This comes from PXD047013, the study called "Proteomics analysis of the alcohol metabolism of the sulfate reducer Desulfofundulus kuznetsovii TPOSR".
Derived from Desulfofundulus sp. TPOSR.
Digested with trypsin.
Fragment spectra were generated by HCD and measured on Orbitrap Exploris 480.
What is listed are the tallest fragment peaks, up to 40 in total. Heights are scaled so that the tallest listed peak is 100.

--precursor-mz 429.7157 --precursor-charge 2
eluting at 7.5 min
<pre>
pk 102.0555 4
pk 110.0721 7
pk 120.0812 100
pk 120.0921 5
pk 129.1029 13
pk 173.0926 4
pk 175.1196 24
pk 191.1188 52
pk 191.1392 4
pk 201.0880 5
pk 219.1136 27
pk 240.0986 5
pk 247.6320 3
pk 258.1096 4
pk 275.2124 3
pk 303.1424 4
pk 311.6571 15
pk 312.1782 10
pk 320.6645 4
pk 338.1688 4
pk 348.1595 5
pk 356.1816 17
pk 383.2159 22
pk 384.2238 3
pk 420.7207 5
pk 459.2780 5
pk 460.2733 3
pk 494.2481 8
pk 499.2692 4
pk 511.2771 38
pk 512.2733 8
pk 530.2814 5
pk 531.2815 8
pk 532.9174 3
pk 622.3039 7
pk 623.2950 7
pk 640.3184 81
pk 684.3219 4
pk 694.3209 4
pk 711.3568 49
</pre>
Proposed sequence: FAEQAHR
Certainty: confident
Error: +2.8 ppm
Bonds covered: 6 of 6
Residues the ladder does not order: none
Fragment annotation: 120.0812 [Imm-F] | 640.3184 [y5] | 191.1188 [a2] | 711.3568 [y6] | 511.2771 [y4] | 219.1136 [b2] | 175.1196 [y1] | 383.2159 [y3] | 356.1816 [y6 2+] | 311.6571 [y5-H2O 2+] | 312.1782 [y2] | 494.2481 [y4-NH3] | 622.3039 [y5-H2O] | 110.0721 [Imm-H] | 623.2950 [y5-NH3] | 240.0986 [int(EQ-H2O)] | 348.1595 [b3] | 201.0880 [int(AE)] | 320.6645 [y5 2+] | 173.0926 [int(AE-CO)] | 258.1096 [int(EQ)] | 102.0555 [Imm-E] | 247.6320 [y4-NH3 2+]